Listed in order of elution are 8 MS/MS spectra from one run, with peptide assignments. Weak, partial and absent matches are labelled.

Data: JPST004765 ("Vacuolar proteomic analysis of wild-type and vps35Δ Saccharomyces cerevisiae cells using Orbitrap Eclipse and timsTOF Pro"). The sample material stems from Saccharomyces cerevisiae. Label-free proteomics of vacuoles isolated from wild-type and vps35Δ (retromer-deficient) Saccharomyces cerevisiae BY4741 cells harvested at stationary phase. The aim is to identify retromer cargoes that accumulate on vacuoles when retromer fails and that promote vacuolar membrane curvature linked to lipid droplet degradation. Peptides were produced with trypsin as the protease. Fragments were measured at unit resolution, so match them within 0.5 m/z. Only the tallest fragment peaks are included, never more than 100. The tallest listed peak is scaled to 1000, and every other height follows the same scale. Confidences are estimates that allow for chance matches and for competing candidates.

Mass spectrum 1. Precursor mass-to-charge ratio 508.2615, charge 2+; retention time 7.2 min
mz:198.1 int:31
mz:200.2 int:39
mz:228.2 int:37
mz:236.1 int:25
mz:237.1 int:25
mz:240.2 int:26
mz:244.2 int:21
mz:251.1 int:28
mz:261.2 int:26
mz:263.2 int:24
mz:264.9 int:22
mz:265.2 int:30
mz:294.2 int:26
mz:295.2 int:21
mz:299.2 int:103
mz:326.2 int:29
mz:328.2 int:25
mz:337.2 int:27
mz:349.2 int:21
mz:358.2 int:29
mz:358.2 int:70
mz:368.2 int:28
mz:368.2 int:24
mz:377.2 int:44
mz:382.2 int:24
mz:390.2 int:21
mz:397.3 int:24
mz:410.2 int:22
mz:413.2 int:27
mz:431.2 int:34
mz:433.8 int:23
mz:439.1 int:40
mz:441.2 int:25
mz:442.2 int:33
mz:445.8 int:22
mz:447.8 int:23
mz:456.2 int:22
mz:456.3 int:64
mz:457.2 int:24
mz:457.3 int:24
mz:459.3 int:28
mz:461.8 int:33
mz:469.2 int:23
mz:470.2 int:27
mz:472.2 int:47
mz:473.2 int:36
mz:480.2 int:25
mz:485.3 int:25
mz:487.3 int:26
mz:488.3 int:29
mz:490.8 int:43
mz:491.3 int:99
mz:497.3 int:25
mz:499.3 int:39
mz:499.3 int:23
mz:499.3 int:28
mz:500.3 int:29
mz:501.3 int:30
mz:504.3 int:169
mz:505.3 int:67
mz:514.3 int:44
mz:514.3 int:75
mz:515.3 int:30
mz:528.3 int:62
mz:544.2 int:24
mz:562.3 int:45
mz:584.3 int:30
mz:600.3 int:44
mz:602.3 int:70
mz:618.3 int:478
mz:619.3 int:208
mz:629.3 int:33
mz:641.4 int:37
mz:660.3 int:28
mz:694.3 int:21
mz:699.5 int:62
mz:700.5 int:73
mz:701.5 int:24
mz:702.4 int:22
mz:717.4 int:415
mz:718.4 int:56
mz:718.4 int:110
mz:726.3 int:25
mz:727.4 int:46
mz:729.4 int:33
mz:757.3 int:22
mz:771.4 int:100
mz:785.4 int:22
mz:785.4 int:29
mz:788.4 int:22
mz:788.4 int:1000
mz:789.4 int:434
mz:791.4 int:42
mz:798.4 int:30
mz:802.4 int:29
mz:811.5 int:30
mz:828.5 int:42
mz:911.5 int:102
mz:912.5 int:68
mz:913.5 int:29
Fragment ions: 261.2 y2 +NK | 390.2 y3 +E | 504.3 y4 +N | 618.3 y5 +N | 717.4 y6 +V | 788.4 y7 +A | 228.2 b2 +NL | 299.2 b3 +A | 487.3 y4-17 | 600.3 y5-18 | 771.4 y7-17 | 200.2 a2 | 505.3 y4 13C | 619.3 y5 13C | 718.4 y6 13C | 789.4 y7 13C
Sequence: NLAVNNENK - 99%
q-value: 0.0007; Species: Saccharomyces cerevisiae; Observed mass: 1014.508 Da

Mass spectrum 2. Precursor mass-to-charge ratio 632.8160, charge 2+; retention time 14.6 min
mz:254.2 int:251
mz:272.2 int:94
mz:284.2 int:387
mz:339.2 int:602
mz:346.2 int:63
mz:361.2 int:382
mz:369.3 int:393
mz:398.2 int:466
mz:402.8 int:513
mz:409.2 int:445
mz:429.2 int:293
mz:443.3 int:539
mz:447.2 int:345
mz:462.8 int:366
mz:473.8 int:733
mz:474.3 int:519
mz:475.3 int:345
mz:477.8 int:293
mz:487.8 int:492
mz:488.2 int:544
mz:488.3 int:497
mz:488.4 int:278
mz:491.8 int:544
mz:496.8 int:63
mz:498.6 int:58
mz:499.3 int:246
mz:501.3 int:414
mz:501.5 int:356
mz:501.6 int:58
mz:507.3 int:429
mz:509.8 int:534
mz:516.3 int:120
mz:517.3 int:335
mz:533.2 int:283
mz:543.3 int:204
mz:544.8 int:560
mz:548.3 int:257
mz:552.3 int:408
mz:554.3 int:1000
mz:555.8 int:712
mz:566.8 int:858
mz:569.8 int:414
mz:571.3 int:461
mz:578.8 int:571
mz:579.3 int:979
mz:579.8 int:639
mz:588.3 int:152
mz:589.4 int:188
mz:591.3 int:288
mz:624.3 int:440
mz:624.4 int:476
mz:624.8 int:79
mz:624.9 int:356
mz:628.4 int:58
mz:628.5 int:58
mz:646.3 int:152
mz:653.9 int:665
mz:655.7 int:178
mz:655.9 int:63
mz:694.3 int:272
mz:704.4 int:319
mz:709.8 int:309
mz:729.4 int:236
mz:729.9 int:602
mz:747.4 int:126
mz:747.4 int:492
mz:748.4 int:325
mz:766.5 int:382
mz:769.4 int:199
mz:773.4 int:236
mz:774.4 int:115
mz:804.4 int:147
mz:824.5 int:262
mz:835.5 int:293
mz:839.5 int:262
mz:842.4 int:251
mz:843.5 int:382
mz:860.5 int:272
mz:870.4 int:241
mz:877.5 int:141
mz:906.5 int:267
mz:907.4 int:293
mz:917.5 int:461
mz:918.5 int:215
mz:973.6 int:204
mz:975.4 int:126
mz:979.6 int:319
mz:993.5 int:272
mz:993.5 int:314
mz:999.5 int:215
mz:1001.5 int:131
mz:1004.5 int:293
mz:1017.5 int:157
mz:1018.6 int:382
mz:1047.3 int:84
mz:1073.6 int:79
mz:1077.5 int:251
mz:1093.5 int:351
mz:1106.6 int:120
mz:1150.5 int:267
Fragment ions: 589.4 y5 | 704.4 y6 +D | 906.5 y8 +DS | 993.5 y9 +S | 1106.6 y10 +L | 272.2 b3 +SAL | 474.3 b5 +SD | 804.4 b8 +SDK | 917.5 b9 +I | 1018.6 b10 +T | 773.4 y7-18 | 254.2 b3-18 | 543.3 b6-18 | 1001.5 b10-17 | 774.4 y7-18 13C | 918.5 b9 13C
Sequence: SALSDSDKITLD - 99%
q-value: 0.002; Species: Saccharomyces cerevisiae; Observed mass: 1263.617 Da

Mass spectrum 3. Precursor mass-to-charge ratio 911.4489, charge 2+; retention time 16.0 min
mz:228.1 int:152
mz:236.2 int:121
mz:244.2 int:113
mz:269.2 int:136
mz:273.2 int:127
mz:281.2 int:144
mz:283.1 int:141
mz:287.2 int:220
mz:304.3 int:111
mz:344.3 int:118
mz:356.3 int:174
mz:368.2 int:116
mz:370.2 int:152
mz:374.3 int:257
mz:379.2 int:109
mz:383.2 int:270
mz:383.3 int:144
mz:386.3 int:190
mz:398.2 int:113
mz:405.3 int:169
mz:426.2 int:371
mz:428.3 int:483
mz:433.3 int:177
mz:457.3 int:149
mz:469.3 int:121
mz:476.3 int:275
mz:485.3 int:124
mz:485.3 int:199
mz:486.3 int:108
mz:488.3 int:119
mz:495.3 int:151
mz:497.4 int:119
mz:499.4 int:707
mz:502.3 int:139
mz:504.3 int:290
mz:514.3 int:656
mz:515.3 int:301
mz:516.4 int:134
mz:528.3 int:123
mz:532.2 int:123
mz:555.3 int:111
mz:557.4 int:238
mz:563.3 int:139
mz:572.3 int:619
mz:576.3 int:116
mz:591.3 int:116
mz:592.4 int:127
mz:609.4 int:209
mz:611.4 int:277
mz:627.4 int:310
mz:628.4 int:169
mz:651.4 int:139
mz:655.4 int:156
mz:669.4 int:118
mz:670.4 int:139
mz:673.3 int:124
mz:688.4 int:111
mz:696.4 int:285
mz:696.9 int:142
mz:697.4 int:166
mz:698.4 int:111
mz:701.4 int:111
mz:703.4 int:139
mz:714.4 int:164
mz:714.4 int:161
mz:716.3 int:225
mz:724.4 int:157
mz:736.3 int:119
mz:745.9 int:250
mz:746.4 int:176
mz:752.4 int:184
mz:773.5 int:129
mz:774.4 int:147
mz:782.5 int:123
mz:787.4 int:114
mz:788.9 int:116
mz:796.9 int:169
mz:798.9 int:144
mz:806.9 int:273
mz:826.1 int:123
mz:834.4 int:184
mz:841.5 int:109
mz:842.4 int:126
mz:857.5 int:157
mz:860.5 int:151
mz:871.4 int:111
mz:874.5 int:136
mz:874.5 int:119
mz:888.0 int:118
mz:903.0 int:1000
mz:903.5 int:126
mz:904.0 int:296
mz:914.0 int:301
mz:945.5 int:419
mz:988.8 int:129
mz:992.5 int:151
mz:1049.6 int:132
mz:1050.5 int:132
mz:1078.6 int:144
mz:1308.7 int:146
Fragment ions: 244.2 y2 +PK | 572.3 y5 +NDV | 773.5 y7 +SN | 874.5 y8 +T | 945.5 y9 +A | 1308.7 y12 +LSY | 287.2 b3 +ATN | 344.3 b4 +G | 514.3 b6 +GI | 627.4 b7 +L | 714.4 b8 +S | 1049.6 b11 +YAT | 669.4 y6-17 | 269.2 b3-18 | 383.2 b5-18 | 497.4 b6-17 | 609.4 b7-18 | 696.4 b8-18 | 860.5 b9-17 | 515.3 b6 13C | 628.4 b7 13C
Sequence: ATNGGILSYATSNNDVPK - 99%
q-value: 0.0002; Species: Saccharomyces cerevisiae; Observed mass: 1820.883 Da

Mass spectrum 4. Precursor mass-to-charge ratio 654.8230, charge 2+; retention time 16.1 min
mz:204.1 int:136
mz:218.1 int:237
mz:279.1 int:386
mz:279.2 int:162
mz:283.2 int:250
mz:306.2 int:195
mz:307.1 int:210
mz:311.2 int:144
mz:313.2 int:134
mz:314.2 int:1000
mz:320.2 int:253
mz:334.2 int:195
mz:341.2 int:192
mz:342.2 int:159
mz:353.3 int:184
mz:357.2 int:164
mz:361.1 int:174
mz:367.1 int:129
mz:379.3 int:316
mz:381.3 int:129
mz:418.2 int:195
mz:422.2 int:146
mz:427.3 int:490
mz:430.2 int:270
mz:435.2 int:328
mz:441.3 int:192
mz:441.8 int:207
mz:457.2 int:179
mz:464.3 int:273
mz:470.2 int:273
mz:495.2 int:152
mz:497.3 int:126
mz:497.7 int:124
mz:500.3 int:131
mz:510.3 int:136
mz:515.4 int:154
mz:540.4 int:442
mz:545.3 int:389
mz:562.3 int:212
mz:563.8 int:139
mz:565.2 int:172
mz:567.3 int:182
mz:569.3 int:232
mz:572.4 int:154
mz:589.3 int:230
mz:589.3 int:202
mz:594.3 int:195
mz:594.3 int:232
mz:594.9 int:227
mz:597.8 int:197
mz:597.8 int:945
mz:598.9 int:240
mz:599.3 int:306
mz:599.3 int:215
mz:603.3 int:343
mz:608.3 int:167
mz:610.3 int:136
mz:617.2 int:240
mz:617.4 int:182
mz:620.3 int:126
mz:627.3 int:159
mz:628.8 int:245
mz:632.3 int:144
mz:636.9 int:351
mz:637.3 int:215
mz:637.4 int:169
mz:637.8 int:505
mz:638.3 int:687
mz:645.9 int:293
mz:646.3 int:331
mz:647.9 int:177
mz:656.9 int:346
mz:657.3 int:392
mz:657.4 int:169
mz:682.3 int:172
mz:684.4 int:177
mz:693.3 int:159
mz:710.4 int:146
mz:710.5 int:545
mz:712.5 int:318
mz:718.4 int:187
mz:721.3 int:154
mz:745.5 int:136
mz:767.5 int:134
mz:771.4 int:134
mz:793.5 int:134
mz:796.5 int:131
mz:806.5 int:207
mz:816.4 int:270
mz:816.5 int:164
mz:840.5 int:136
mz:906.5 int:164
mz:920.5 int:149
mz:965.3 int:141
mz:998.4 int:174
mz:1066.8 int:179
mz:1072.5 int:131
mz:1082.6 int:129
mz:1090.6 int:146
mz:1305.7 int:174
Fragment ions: 314.2 y3 +SAH | 427.3 y4 +L | 540.4 y5 +L | 710.5 y7 +GL | 597.8 y11^2 | 341.2 b3 +NPE | 470.2 b4 +E | 599.3 b5 +E | 1082.6 b10 | 638.3 b6-18 | 313.2 a3 | 645.9 precursor-18^2
Sequence: NPEEEGLLLSAH - 60%; else another sequence or form - 40%
Observed mass: 1307.631 Da

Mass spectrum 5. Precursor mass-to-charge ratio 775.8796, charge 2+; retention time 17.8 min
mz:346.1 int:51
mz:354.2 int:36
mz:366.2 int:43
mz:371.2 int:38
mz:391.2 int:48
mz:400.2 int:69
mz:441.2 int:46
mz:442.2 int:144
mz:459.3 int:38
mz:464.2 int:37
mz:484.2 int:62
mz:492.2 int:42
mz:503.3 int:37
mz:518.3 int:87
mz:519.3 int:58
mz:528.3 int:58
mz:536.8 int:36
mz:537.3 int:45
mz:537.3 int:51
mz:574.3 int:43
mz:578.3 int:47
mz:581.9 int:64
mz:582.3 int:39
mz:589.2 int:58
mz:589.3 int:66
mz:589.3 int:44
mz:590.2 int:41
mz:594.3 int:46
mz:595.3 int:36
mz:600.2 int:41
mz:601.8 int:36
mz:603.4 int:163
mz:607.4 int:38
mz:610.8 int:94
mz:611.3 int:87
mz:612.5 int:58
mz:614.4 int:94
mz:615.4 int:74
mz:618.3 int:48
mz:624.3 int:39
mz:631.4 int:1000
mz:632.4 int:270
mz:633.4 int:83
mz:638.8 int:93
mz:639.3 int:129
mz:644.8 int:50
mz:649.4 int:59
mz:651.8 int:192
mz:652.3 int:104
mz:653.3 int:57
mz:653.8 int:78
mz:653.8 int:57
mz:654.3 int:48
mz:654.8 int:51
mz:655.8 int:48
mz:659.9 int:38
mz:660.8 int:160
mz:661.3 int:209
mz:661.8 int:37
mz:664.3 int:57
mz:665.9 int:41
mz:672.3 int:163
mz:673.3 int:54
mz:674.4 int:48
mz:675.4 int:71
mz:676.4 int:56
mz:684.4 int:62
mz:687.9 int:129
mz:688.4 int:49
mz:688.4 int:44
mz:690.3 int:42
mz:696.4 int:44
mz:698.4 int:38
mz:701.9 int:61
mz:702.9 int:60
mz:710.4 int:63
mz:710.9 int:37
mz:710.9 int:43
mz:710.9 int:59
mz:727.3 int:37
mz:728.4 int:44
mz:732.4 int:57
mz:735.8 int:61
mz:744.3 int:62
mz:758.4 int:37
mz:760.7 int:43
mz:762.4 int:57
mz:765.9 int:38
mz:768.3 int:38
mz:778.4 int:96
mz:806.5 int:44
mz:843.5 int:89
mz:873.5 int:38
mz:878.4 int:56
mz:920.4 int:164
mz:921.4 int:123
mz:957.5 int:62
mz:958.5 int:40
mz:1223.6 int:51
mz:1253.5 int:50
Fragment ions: 594.3 y5 | 920.4 y8 +PDN | 371.2 b4 | 518.3 b5 +F | 631.4 b6 +I | 728.4 b7 +P | 843.5 b8 +D | 957.5 b9 +N | 660.8 b12^2 +DM(ox)T | 354.2 b4-17 | 614.4 b6-17 | 603.4 a6 | 632.4 b6 13C | 921.4 y8 13C | 958.5 b9 13C
Sequence: KGANFIPDNDM(ox)TVL - 99%
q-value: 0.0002; Species: Saccharomyces cerevisiae; Observed mass: 1549.745 Da

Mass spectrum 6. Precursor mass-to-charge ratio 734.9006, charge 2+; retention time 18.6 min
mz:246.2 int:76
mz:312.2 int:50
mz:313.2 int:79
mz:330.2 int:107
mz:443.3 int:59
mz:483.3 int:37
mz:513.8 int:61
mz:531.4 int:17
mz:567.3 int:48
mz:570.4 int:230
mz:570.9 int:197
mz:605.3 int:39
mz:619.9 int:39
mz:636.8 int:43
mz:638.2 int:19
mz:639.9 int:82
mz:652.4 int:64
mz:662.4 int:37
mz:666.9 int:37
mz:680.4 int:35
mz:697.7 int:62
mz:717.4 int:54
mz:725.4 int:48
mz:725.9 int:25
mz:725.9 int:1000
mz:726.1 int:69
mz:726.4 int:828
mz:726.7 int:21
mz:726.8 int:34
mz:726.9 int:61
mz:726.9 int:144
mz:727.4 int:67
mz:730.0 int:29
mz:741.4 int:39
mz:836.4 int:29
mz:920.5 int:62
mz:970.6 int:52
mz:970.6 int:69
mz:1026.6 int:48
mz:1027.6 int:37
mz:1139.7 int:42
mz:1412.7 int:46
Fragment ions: nothing assigned
Sequence: not identified
Observed mass: 1467.787 Da

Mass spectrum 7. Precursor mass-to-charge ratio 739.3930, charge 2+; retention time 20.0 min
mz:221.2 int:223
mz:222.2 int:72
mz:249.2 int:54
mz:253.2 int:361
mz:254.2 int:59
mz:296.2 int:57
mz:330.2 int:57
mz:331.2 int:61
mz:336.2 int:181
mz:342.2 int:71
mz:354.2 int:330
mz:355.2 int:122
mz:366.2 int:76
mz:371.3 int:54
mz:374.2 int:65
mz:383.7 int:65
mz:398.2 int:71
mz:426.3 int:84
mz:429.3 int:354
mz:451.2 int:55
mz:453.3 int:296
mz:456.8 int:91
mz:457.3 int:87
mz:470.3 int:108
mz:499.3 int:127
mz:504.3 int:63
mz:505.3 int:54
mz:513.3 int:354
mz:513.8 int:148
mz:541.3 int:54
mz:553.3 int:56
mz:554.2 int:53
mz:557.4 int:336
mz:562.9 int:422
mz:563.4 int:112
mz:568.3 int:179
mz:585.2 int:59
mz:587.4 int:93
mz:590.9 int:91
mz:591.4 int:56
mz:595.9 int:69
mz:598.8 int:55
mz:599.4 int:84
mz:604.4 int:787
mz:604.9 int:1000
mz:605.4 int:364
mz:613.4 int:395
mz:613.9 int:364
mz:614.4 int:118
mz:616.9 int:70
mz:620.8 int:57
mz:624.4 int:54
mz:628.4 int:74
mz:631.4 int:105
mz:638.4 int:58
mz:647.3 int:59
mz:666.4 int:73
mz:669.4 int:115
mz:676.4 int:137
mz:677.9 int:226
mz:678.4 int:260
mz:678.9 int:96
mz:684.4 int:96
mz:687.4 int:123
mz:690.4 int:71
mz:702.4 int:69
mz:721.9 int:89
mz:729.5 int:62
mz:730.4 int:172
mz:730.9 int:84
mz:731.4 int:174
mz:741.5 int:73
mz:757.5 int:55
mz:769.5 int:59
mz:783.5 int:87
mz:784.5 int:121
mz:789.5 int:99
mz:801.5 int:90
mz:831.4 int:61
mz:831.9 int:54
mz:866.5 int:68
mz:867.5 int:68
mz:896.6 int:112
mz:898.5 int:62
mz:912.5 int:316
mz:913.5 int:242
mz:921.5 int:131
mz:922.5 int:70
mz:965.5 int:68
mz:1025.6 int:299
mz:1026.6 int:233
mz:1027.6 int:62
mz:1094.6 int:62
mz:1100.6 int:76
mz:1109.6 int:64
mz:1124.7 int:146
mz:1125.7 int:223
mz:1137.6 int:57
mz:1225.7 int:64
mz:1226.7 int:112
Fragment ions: 253.2 y2 +FS | 354.2 y3 +T | 453.3 y4 +V | 921.5 y8 | 342.2 b3 +LDI | 429.3 b4 +S | 557.4 b5 +K | 783.5 b7 +PE | 912.5 b8 +E | 456.8 b8^2 | 1025.6 b9 +I | 513.3 b9^2 | 1124.7 b10 +V | 562.9 b10^2 | 1225.7 b11 +T | 613.4 b11^2 | 336.2 y3-18 | 730.4 precursor-18^2 | 922.5 y8 13C | 1026.6 b9 13C
Sequence: LDISKPEEIVTFS - 99%
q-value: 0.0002; Species: Saccharomyces cerevisiae; Observed mass: 1476.771 Da

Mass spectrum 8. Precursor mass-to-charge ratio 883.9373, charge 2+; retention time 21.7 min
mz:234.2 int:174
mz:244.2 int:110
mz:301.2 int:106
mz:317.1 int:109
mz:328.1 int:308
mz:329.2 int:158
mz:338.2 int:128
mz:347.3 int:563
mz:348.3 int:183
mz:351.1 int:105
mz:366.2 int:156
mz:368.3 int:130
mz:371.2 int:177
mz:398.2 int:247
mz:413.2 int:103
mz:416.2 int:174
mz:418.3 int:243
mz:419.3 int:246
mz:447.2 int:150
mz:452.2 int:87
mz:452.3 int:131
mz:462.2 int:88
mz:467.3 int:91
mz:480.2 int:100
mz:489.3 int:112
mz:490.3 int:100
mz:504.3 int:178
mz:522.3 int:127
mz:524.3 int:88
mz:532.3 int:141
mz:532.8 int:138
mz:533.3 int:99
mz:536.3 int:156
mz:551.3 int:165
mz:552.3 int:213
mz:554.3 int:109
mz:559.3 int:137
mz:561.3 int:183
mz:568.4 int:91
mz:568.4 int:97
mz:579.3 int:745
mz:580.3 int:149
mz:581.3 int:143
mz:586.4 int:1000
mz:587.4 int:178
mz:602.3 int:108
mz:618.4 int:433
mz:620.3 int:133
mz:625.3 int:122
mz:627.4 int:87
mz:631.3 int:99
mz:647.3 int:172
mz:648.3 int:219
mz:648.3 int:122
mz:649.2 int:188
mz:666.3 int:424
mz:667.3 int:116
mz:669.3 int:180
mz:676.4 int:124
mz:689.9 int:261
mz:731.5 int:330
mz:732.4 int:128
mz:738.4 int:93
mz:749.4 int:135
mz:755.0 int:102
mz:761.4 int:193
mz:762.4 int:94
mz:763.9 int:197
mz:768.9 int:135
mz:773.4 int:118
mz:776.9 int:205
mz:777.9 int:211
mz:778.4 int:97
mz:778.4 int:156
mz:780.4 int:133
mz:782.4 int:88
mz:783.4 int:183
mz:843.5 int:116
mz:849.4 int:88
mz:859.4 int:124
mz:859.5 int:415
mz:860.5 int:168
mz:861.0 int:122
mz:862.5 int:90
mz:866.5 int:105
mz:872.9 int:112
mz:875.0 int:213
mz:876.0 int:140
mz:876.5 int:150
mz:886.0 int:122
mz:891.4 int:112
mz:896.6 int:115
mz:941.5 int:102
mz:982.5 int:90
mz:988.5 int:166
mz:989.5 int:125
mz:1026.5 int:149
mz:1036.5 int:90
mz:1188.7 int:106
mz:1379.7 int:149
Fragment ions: 234.2 y2 +SK | 347.3 y3 +L | 418.3 y4 +A | 489.3 y5 +A | 618.4 y6 +E | 731.5 y7 +I | 859.5 y8 +Q | 988.5 y9 +E | 1188.7 y11 +SL | 676.4 y12^2 +Y | 776.9 y14^2 +NS | 329.2 b3 +VDN | 416.2 b4 +S | 579.3 b5 +Y | 666.3 b6 +S | 1036.5 b9 +LEQ | 398.2 b4-18 | 561.3 b5-18 | 648.3 b6-18 | 761.4 b7-18 | 891.4 b8-17 | 301.2 a3 | 551.3 a5 | 875.0 precursor-18^2 | 580.3 b5 13C | 667.3 b6 13C | 732.4 y7 13C | 860.5 y8 13C | 989.5 y9 13C
Sequence: VDNSYSLEQIEAALSK - 90%
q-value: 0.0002; Species: Saccharomyces cerevisiae; Observed mass: 1765.860 Da